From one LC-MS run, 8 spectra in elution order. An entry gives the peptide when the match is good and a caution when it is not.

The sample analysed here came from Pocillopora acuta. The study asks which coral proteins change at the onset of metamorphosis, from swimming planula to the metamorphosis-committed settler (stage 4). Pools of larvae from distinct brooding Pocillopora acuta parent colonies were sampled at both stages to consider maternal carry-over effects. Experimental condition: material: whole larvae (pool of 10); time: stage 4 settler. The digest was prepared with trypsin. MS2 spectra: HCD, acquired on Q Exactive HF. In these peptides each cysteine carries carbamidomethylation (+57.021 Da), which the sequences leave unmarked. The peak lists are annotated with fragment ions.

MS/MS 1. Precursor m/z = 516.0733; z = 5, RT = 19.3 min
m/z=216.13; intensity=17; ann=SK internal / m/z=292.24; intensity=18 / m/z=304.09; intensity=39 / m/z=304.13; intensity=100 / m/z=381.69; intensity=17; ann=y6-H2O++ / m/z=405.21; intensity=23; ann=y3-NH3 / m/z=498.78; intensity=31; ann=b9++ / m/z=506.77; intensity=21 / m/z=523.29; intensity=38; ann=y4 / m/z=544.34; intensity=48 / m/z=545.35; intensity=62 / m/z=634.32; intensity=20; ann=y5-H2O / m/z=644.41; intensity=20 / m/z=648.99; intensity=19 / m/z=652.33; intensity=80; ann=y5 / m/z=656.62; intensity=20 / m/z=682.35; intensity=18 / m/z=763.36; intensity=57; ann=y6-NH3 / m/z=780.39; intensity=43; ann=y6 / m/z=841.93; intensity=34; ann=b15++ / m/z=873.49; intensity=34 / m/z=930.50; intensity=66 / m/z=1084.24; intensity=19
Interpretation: KKPINANTEVSKEENIQETQFK as its M+1 isotope - 0.60

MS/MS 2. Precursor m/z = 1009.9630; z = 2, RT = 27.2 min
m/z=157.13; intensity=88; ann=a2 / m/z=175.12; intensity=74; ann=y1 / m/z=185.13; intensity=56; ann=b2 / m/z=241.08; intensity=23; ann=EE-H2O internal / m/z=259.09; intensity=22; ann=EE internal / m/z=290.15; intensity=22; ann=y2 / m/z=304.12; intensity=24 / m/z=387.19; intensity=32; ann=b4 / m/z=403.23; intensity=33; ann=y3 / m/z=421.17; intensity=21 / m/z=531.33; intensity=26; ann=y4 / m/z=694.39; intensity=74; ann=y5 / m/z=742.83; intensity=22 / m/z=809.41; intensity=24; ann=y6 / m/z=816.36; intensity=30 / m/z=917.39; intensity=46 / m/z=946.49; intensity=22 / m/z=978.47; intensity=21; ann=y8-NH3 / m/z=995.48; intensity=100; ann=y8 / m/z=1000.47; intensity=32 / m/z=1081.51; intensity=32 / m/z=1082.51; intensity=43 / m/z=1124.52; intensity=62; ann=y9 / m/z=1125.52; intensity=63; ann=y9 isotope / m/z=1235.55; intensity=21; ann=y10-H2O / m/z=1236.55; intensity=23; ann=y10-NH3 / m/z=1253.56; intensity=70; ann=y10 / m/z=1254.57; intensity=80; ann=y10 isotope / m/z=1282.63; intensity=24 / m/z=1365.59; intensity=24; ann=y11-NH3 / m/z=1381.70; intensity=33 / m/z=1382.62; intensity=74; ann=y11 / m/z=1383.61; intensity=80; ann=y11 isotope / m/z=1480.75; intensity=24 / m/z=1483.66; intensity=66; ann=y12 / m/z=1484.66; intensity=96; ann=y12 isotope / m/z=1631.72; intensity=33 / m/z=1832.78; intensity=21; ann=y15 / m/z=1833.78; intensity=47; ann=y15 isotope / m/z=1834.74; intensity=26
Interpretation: AISDFTEEEGEDYKLDR as its M+2 isotope - 0.99
Elemental formula: C86H129N21O35

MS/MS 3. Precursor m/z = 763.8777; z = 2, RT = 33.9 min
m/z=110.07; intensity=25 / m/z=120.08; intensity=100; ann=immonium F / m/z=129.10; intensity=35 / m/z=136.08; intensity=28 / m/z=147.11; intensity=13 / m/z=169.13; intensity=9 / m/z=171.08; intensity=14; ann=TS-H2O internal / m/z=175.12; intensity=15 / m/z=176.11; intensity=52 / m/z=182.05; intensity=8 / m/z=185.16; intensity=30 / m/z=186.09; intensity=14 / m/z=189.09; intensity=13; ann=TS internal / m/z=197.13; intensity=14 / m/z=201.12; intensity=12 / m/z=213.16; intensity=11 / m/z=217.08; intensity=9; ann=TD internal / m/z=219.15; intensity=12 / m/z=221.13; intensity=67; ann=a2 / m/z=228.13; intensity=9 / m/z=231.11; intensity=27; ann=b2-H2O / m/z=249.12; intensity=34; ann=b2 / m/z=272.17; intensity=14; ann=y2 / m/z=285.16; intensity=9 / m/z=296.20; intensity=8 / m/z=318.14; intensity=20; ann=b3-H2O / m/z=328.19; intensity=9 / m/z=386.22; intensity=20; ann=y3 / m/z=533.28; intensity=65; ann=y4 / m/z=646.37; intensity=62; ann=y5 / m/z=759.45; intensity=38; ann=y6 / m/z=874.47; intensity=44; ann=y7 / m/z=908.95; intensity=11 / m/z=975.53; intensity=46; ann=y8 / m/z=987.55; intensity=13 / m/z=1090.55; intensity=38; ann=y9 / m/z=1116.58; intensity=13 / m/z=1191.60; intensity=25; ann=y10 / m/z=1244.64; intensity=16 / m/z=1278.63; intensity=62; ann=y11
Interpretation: FTSTDTDIIFNRP - 0.99
Elemental formula: C68H103N17O23 | Cleavage: one end was not made by the enzyme

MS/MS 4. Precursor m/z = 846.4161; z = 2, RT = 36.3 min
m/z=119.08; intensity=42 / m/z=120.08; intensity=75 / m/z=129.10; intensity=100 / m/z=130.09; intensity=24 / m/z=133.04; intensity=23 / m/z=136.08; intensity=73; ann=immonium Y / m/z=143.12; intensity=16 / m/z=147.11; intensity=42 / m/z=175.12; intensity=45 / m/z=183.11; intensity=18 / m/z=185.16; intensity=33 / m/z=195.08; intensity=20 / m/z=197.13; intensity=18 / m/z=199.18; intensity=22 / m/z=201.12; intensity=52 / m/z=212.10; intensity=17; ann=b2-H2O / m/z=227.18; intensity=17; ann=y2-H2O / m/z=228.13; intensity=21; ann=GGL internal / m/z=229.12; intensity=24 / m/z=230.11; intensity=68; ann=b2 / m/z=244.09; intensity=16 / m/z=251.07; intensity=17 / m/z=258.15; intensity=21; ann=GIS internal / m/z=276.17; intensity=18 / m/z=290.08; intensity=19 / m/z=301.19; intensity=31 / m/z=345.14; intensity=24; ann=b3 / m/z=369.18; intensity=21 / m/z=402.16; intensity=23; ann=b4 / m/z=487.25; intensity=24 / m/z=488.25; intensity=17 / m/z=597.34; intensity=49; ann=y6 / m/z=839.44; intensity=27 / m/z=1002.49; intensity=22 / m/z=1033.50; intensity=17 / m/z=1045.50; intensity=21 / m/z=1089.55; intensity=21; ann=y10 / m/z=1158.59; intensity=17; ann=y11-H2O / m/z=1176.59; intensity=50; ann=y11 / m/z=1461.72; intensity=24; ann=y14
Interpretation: TQDGISSYEIHTGGLL as its M+1 isotope - 0.90
Elemental formula: C73H115N19O27

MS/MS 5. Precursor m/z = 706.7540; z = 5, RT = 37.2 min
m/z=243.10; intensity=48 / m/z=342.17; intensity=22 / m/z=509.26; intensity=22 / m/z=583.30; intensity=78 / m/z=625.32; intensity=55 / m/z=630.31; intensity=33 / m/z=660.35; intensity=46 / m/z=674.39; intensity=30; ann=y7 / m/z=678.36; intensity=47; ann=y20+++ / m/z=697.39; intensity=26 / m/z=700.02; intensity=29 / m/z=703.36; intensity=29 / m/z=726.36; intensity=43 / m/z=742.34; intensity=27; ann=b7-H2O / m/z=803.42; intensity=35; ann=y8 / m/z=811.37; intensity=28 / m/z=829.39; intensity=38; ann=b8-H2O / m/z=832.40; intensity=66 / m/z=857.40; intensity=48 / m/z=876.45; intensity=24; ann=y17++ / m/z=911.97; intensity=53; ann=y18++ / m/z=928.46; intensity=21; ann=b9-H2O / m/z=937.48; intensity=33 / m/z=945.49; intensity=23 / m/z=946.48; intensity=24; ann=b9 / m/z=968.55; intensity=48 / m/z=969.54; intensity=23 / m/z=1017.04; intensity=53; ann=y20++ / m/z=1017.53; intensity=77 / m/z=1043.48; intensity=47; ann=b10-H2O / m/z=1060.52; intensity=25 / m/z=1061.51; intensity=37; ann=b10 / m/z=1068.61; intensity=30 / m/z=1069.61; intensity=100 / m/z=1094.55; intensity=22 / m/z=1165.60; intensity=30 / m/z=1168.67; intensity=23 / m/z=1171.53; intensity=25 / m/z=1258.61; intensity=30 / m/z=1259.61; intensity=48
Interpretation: EPGPHELSVDYDGVPLAGSPFKFDAVEGGADKVK as its M+2 isotope - 0.60

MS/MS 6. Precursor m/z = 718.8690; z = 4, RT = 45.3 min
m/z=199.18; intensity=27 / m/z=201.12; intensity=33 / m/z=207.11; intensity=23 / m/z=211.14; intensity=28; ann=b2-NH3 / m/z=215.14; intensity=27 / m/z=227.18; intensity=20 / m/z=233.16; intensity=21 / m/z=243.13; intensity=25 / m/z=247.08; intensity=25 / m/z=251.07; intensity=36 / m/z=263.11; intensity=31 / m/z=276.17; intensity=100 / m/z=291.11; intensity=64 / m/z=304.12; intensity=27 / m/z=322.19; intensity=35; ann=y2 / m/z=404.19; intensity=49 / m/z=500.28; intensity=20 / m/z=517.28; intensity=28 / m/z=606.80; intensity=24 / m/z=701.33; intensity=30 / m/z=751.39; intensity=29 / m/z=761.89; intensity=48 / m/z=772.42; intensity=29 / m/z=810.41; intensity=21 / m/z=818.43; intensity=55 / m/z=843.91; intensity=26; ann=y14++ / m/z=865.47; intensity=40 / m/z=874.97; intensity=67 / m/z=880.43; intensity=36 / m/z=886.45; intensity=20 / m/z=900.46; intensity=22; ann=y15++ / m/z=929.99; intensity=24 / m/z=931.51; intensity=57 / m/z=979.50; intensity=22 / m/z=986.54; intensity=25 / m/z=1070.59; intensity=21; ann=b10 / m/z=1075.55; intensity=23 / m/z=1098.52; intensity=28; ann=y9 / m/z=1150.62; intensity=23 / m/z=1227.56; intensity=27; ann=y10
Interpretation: VKQVLSANTEIFAQIEGAFEEKDFR as its M+3 isotope - 0.35 or VKQVLSAN(+0.98)TEIFAQIEGAFEEKDFR as its M+2 isotope - 0.15 or VKQ(+0.98)VLSANTEIFAQIEGAFEEKDFR as its M+2 isotope - 0.05

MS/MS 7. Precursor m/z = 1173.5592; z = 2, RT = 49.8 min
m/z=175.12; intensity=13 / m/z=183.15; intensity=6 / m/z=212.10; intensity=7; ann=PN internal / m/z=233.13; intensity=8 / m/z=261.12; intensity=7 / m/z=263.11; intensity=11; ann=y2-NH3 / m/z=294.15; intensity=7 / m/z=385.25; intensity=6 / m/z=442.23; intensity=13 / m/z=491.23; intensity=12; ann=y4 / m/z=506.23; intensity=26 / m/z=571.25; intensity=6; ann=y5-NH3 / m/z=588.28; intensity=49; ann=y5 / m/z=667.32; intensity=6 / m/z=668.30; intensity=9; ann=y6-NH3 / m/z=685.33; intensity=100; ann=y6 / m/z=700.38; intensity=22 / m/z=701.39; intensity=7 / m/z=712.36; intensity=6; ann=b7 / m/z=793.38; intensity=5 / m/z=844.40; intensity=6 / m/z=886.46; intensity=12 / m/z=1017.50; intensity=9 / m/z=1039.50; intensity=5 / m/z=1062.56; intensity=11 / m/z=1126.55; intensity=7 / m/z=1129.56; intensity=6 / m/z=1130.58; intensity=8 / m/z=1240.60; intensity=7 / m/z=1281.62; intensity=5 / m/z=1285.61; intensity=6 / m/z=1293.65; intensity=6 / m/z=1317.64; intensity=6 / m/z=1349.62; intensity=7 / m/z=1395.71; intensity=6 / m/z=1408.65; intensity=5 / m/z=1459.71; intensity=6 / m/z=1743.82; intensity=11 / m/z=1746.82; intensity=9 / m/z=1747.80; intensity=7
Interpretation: LAANVNEIEGMELFEPPPNNF as its M+1 isotope - 0.60

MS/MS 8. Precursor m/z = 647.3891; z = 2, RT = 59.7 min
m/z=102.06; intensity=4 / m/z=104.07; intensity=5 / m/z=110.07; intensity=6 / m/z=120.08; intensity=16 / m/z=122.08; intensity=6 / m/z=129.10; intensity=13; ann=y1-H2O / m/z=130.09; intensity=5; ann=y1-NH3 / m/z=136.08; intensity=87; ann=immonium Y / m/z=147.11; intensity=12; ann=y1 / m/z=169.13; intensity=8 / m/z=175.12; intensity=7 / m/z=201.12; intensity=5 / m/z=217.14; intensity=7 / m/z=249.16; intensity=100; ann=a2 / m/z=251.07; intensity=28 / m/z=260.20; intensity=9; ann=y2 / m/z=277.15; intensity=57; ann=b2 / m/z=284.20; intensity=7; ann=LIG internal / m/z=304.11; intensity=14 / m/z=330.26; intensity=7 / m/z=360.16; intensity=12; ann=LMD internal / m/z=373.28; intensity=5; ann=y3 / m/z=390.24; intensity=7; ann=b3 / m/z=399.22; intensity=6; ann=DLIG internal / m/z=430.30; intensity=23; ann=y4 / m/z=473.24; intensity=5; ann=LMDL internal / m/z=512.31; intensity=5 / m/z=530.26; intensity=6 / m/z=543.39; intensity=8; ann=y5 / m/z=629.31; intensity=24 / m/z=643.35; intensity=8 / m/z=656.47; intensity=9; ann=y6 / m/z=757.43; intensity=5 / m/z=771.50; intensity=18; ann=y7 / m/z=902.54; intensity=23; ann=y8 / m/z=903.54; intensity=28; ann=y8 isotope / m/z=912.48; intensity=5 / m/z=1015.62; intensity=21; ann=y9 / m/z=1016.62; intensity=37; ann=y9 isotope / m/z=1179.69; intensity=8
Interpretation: LYLMDLIGLLK as its M+2 isotope - 0.99
Elemental formula: C62H106N12O15S